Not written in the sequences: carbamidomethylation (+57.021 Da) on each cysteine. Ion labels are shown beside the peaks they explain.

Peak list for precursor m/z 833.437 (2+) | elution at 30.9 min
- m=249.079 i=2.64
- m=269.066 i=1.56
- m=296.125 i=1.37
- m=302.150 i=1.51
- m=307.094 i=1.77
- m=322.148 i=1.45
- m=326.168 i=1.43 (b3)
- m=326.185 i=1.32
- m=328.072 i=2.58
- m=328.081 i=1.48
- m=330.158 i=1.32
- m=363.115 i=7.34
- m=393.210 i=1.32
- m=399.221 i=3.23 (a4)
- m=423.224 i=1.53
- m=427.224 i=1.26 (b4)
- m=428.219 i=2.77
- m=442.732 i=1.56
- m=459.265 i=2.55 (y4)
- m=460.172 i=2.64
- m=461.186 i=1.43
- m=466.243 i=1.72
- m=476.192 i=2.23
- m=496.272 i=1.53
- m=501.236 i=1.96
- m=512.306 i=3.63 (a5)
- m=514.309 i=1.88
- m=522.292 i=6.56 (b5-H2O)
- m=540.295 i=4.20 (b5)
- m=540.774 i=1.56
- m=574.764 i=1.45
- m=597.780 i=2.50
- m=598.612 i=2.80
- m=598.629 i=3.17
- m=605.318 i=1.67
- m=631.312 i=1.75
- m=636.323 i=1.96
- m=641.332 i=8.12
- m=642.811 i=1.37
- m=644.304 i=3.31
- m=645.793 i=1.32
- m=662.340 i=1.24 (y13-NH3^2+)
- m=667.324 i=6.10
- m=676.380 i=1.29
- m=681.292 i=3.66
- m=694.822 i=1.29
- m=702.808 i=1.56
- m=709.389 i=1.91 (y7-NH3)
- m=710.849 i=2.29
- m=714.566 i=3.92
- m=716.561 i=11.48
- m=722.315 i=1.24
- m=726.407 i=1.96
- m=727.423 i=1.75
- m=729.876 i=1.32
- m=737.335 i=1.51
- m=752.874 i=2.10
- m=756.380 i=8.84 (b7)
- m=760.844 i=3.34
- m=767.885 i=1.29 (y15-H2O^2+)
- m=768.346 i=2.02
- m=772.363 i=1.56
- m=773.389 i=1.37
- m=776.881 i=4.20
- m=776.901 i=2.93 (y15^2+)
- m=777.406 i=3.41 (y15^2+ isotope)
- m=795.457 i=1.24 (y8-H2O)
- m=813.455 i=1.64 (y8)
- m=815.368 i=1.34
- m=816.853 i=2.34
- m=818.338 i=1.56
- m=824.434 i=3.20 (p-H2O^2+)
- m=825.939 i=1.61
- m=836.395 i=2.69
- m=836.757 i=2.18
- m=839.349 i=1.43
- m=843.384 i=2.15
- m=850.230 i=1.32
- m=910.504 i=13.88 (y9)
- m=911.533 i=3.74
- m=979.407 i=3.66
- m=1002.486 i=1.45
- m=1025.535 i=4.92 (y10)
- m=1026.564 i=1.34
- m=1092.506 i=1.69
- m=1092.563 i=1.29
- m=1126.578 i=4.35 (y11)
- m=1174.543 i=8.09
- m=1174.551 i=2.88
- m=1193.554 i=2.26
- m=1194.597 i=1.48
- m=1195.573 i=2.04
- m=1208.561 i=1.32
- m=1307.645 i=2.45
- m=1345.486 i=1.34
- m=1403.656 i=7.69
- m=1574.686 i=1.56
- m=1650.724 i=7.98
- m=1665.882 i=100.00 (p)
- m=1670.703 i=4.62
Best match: LPDTITDPSPVAGVQR, probability 0.99
Modifications: none
Chemical formula: C72H120N20O25
Explained intensity: 46%
Protein: HipA-related phosphatidylinositol 3/4-kinase (CCNA_02821, A0A0H3CA27)
Residues whose order the peaks leave open: P2-D3, S9-A12, G13-R16

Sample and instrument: Organism of origin: Caulobacter vibrioides NA1000. The sample: strain: NA1000; medium: PYE. Protease for the digest: trypsin. Data were collected on timsTOF Pro.